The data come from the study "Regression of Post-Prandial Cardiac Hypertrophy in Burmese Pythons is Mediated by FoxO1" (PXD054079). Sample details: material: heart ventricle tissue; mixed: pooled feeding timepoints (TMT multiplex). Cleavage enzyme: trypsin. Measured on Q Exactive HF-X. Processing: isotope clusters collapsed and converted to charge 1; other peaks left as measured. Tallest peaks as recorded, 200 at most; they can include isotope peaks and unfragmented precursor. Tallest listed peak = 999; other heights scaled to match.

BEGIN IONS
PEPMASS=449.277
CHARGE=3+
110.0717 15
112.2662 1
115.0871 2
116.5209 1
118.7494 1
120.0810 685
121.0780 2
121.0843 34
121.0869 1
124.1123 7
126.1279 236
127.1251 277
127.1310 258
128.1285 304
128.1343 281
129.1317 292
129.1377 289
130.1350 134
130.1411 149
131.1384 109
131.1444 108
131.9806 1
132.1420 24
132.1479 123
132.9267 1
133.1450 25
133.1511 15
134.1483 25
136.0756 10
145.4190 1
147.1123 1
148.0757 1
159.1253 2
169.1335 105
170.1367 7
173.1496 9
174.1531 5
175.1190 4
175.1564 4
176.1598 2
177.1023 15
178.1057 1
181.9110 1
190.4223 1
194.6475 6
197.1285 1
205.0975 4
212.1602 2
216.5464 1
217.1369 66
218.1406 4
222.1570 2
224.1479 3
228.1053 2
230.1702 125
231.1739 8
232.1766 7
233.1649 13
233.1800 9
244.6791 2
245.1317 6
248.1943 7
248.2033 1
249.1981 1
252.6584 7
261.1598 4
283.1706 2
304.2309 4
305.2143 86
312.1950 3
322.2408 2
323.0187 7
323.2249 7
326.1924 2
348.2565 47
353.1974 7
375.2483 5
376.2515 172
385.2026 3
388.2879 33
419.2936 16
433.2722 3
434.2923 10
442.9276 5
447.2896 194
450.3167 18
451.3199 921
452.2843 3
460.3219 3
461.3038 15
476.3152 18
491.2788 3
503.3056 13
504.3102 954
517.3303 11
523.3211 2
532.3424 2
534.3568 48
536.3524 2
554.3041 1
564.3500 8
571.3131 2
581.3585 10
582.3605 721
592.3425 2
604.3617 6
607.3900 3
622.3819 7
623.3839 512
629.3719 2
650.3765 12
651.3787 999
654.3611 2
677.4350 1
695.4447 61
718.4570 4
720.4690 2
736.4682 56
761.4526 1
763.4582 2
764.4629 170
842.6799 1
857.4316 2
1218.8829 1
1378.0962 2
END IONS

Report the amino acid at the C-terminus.
Lysine (K).

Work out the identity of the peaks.
| m/z | ion |
|---|---|
| 651.38 | b4 |
| 504.31 | b3 |
| 451.32 | y1 |
| 582.36 | y2 |
| 120.08 | Imm-F |
| 623.38 | a4 |
| 128.13 | tag reporter |
| 129.13 | tag reporter |
| 129.14 | tag reporter |
| 128.13 | tag reporter |
| 127.13 | tag reporter |
| 127.13 | tag reporter |
| 126.13 | tag reporter |
| 447.29 | b2 |
| 376.25 | b1 |
| 764.46 | b5 |
| 130.14 | tag reporter |
| 130.14 | tag reporter |
| 132.15 | tag reporter |
| 131.14 | tag reporter |
| 131.14 | tag reporter |
| 305.21 | cleaved tag |
| 217.14 | LM-CO internal |
| 695.44 | y3 |
| 736.47 | a5 |
| 348.26 | a1 |
| 121.08 | Imm-F 13C |
| 133.15 | tag reporter |
| 134.15 | tag reporter |
| 132.14 | tag reporter |
| 476.32 | a3 |
| 419.29 | a2 |
| 177.10 | GF-CO internal |
| 133.15 | tag reporter |
| 233.16 | FL-CO internal |
| 434.29 | y1-NH3 |
| 564.35 | y2-H2O |
| 245.13 | LM internal |
| 261.16 | FL internal |
| 205.10 | GF internal |
| 218.14 | LM-CO internal 13C |
| 283.17 | y2-NH3²⁺ |
| 178.11 | GF-CO internal 13C |
| 121.09 | Imm-F 13C |
| 677.44 | y3-H2O |

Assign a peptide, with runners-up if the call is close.
- [TMTpro]-AAGFLMK[TMTpro] | 99%

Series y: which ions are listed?
y1, y2 and y3.

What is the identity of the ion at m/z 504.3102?
That's b3 at m/z 504.3102, in other words the first 3 residues (AAG), charge 1+.